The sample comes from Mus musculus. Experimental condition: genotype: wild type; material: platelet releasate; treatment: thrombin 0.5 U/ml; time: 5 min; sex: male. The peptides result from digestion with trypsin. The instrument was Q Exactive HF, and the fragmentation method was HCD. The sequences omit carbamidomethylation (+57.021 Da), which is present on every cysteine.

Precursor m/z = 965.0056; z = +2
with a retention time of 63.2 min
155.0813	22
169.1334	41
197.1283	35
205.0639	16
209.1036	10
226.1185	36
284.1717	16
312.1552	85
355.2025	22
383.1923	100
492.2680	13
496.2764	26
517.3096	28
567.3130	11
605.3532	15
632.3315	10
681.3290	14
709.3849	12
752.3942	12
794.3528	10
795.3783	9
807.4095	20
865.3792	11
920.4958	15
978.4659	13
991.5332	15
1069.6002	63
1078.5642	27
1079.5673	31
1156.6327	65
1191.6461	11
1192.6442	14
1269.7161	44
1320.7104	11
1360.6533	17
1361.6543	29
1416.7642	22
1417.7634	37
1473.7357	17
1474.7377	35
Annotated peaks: 205.0639 -> b2 | 517.3096 -> y5 | 632.3315 -> y6 | 709.3849 -> b7-64 | 1069.6002 -> y10 | 1156.6327 -> y11 | 1269.7161 -> y12
Best match: GM[+15.9949]IDNLLSPNLIDGALTR
Probability correct: 90%
Runners-up: none found
Modified residues: oxidation on M2
Molecular formula: C82H141N23O28S
Precursor error: -3.7 ppm
Share of listed intensity explained: 23%
Cleavages seen: 6 of 17
Protein match: Glia-derived nexin (Serpine2, Q07235)
Location: 163-180
Protein's organism: Mus musculus
Order not shown by the fragments: G1-M2, I3-L6, P9-I12, G14-R18